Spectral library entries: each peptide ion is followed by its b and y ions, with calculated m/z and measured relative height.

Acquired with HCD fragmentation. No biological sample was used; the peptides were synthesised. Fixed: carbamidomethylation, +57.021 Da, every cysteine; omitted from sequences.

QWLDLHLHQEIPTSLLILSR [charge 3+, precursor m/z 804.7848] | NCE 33
175.119 74 y1
262.151 25 y2
315.145 38 b2
375.235 46 y3
428.229 14 b3
488.319 61 y4
500.314 46 y9^2
522.275 45 b8^2
556.856 9 y10^2
586.304 11 b9^2
601.403 76 y5
650.825 36 b10^2
714.487 49 y6
753.936 50 y13^2
793.399 9 b6
801.519 128 y7
806.418 10 b13^2
810.478 11 y14^2
879.007 18 y15^2
902.567 117 y8
906.476 16 b15^2
906.483 16 b7
935.549 33 y16^2
993.063 36 y17^2
999.620 999 y9
1043.542 13 b8
1049.605 68 y18^2
1112.704 92 y10
1142.644 13 y19^2
1241.746 96 y11
1300.643 17 b10
1369.805 71 y12
1413.727 13 b11
1506.864 68 y13
1619.948 23 y14

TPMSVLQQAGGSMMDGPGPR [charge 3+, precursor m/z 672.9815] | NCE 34
175.119 199 y1
199.108 208 b2
213.627 21 y4^2
272.172 38 y2
330.148 31 b3
417.180 71 b4
426.246 117 y4
483.267 999 y5
516.249 226 b5
598.294 416 y6
629.333 326 b6
729.335 541 y7
757.391 207 b7
885.450 103 b8
947.407 133 y9
956.487 35 b9
1004.429 200 y10
1061.450 673 y11
1132.487 231 y12
1260.546 27 y13

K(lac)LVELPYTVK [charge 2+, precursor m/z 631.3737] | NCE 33
147.113 214 y1
246.181 65 y2
314.207 453 b2
347.229 205 y3
413.276 302 b3
425.239 27 y7^2
510.292 49 y4
542.318 78 b4
607.345 883 y5
655.403 40 b5
720.429 299 y6
849.472 410 y7
948.540 999 y8
1061.624 232 y9

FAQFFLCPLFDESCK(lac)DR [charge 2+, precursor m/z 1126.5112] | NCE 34
175.119 999 y1
219.113 194 b2
347.171 605 b3
494.240 244 b4
641.308 82 b5
669.803 82 y10^2
754.392 99 b6
1124.560 121 b9

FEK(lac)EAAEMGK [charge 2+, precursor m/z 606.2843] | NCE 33
147.113 999 y1
204.134 421 y2
277.118 413 b2
335.175 504 y3
464.217 195 y4
477.234 289 b3
535.254 198 y5
606.292 789 y6
735.334 534 y7
935.450 657 y8
1064.493 196 y9

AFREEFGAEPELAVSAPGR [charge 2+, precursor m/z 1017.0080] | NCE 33
175.119 500 y1
219.113 68 b2
329.193 351 y3
375.214 153 b3
400.230 163 y4
487.262 156 y5
586.331 116 y6
632.286 119 b11^2
633.299 195 b5
657.368 93 y7
688.828 75 b12^2
724.346 62 b13^2
770.452 261 y8
780.367 48 b6
837.389 57 b7
908.426 172 b8
996.547 999 y10
1037.469 718 b9
1125.590 190 y11
1196.627 95 y12
1253.648 311 y13
1263.564 270 b11
1376.648 87 b12
1400.717 299 y14
1447.685 103 b13
1529.759 167 y15
1546.754 60 b14
1633.786 138 b15
1658.802 178 y16
1704.823 143 b16
1858.897 47 b18

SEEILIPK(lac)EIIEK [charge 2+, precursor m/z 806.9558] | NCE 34
147.113 164 y1
217.082 536 b2
276.155 45 y2
346.124 732 b3
459.209 410 b4
502.324 78 y4
572.293 141 b5
631.366 99 y5
782.429 98 b7
831.482 52 y6
928.535 999 y7
1041.619 232 y8
1154.703 108 y9

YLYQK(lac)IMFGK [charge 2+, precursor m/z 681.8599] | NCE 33
147.113 171 y1
204.134 473 y2
277.155 677 b2
351.203 581 y3
440.218 62 b3
462.255 55 y7^2
482.243 675 y4
543.786 75 y8^2
568.277 40 b4
595.327 409 y5
768.393 59 b5
795.443 697 y6
881.477 27 b6
923.502 409 y7
1086.565 999 y8
1199.649 141 y9

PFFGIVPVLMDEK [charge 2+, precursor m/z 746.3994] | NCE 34
147.113 128 y1
245.128 815 b2
276.155 179 y2
391.182 136 y3
392.197 142 b3
449.218 419 b4
522.223 219 y4
562.302 170 b5
635.307 234 y5
661.371 79 b6
831.428 999 y7
930.496 306 y8
1100.602 251 y10
1101.617 191 b10
1247.670 252 y11
1394.739 49 y12

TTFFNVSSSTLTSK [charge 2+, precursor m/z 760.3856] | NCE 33
147.113 109 y1
203.103 25 b2
234.145 32 y2
335.193 50 y3
350.171 999 b3
723.388 61 y7
810.420 148 y8
909.489 75 y9
1023.532 86 y10
1170.600 76 y11

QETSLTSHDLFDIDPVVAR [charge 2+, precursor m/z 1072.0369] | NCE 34
175.119 156 y1
246.156 42 y2
258.108 44 b2
345.224 34 y3
359.156 26 b3
446.188 21 b4
541.346 999 y5
656.373 34 y6
698.865 41 y12^2
769.457 122 y7
884.484 75 y8
943.486 22 y17^2
1031.552 85 y9
1144.636 121 y10
1259.663 136 y11
1374.617 22 b12
1396.722 96 y12
1483.754 110 y13
1584.802 98 y14
1602.728 30 b14